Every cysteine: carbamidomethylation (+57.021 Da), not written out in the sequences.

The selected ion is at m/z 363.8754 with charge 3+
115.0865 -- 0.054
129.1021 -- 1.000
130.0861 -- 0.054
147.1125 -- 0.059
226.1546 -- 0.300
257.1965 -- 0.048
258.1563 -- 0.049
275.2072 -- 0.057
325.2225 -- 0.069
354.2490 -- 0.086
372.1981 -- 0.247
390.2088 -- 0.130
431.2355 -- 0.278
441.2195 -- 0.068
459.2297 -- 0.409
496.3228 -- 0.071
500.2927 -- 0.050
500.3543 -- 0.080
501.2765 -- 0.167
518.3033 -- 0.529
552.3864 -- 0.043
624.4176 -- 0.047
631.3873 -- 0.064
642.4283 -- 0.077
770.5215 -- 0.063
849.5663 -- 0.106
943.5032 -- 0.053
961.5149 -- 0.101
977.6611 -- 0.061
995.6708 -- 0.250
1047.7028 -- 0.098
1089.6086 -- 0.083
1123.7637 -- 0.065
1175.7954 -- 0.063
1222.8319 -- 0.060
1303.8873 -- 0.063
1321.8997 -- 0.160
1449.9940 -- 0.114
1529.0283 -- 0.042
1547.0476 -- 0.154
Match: RTNSISRQK, very high
PTMs: none
Molecular formula: C43H80N18O15
Theoretical neutral mass: 1088.6051 Da
Bonds covered: 5 of 8
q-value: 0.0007
Source protein: GRB2-related adapter protein 2 (GRAP2, O75791)
Precursor neutral mass: 1088.604 Da
Annotation:
y1-H2O	129.1021
y1-NH3	130.0861
y1	147.1125
b2	258.1563
b3	372.1981
a4	431.2355
b4-H2O	441.2195
b4	459.2297
y4-H2O	500.2927
y4-NH3	501.2765
y4	518.3033
y5	631.3873
b8	943.5032
precursor	1089.6086

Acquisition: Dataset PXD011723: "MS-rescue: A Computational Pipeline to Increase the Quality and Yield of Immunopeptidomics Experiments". The sample material stems from Homo sapiens. Sample conditions: strain: Jurkat; material: cells; health: T-cell acute lymphoblastic leukemia; treatment: lysis with sodium deoxycholate; dose: 0.25% (w/v); extract: HLA class I immunoprecipitation (W6/32); fraction: pooled odd fractions. No protease was added before measurement. Spectra were acquired on Orbitrap Fusion Lumos.